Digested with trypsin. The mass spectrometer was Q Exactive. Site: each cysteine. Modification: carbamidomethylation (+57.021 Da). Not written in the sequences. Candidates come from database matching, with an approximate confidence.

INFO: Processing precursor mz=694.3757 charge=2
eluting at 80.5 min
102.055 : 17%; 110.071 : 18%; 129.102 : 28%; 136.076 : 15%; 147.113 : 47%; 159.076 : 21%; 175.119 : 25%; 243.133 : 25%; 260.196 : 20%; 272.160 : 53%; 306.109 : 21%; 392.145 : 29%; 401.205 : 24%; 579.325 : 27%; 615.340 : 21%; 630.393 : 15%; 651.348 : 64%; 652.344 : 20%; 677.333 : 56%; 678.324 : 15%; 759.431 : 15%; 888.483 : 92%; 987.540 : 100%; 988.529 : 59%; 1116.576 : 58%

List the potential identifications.
1) SALEVEEIRVDK: 0.99

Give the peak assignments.
- 987.540: y8
- 888.483: y7
- 1116.576: y9
- 272.160: b3
- 147.113: y1
- 129.102: y1-18
- 243.133: LE internal
- 401.205: b4
- 615.340: y10^2+
- 159.076: b2
- 102.055: Imm-E
- 759.431: y6
- 630.393: y5

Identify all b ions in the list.
b2, b3 and b4.

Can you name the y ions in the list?
y1, y5, y6, y7, y8, y9 and y10.

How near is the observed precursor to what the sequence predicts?
Taking 694.3750 as the calculated m/z, the error equals +1.0 ppm.

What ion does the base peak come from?
m/z: 987.540 | Ion: y8 | Description: the last 8 residues (VEEIRVDK), charge 1+